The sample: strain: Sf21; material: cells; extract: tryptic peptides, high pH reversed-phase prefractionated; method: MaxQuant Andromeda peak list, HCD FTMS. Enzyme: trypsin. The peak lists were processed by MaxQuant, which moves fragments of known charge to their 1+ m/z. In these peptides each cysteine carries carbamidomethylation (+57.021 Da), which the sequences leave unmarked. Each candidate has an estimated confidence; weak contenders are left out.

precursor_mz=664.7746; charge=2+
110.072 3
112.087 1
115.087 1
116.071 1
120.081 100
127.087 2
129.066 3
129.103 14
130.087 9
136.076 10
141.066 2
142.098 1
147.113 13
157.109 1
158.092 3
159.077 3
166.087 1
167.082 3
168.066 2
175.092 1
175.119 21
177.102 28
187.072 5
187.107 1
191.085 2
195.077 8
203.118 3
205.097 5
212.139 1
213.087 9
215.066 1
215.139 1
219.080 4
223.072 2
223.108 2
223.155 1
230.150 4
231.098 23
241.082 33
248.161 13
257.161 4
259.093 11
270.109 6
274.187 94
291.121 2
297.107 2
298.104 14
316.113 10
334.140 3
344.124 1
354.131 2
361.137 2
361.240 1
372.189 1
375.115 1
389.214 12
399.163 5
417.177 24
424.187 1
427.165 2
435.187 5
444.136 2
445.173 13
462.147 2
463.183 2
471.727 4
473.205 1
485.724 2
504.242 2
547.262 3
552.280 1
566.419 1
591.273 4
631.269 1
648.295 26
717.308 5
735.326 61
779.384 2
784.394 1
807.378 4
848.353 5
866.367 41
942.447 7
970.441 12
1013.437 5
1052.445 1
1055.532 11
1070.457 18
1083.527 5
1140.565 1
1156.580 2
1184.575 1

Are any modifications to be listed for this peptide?
No modification to report.

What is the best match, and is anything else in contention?
EEGFMSGSDDVR
P(correct): 0.99
Lower-ranked matches: none close

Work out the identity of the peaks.
imm R-NH3 112.087; imm F 120.081; y(1)-H2O 157.109; y(1)-NH3 158.092; internal-EG-CO 159.077; y(1) 175.119; internal-GF-CO 177.102; internal-EG 187.072; internal-MS-CO 191.085; internal-GF 205.097; internal-MS 219.080; a(2) 231.098; b(2)-H2O 241.082; y(2)-NH3 257.161; b(2) 259.093; y(2) 274.187; b(3)-H2O 298.104; b(3) 316.113; internal-EGF 334.140; y(3)-NH3 372.189; internal-GSDD 375.115; y(3) 389.214; a(4) 435.187; b(4)-H2O 445.173; b(4) 463.183; y(4) 504.242; y(5) 591.273; y(6)-NH3 631.269; y(6) 648.295; y(7) 735.326; y(8)-H2O 848.353; y(8) 866.367; y(9) 1013.437; y(10)-H2O 1052.445; y(10) 1070.457

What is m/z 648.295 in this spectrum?
You are looking at y(6) at m/z 648.295, which corresponds to the last 6 residues (GSDDVR), charge 1+.